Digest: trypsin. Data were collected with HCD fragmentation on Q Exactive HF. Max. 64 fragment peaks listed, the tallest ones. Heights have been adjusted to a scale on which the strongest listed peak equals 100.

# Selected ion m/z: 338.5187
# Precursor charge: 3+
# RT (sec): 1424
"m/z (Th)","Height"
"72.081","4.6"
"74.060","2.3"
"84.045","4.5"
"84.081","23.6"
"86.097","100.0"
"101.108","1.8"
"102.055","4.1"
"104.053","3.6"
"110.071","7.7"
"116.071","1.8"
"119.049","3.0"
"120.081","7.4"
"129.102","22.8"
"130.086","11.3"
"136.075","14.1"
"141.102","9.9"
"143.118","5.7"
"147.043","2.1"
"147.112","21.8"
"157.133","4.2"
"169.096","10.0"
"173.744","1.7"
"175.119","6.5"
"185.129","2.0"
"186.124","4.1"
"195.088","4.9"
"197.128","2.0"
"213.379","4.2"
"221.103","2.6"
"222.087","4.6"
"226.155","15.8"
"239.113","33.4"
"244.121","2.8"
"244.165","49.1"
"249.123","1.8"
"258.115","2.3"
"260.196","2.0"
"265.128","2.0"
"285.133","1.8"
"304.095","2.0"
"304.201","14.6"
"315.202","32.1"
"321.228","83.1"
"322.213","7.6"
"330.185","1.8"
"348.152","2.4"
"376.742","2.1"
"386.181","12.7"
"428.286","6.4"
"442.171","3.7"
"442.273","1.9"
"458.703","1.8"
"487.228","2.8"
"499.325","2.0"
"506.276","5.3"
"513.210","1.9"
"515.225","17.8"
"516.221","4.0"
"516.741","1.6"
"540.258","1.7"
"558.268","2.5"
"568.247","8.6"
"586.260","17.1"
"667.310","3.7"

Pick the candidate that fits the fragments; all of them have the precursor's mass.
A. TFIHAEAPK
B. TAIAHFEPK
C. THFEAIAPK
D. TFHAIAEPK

Answer C: THFEAIAPK.

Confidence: 99%
Peak annotations: 74.060: y1++, 84.045: immonium E-H2O, 84.081: immonium K-NH3, 86.097: immonium L/I, 101.108: immonium K, 102.055: immonium E, 110.071: immonium H, 120.081: immonium F, 129.102: y1-H2O, 130.086: y1-NH3, 141.102: int(AP-CO), 147.112: y1, 157.133: int(AI-CO), 169.096: int(AP), 185.129: int(AI), 221.103: b2-H2O, 226.155: y2-H2O, 239.113: b2, 244.165: y2, 258.115: b4++, 285.133: int(HF), 315.202: y3, 348.152: int(FEA), 386.181: b3, 428.286: y4, 487.228: a4, 499.325: y5, 515.225: b4, 558.268: a5, 568.247: b5-H2O, 586.260: b5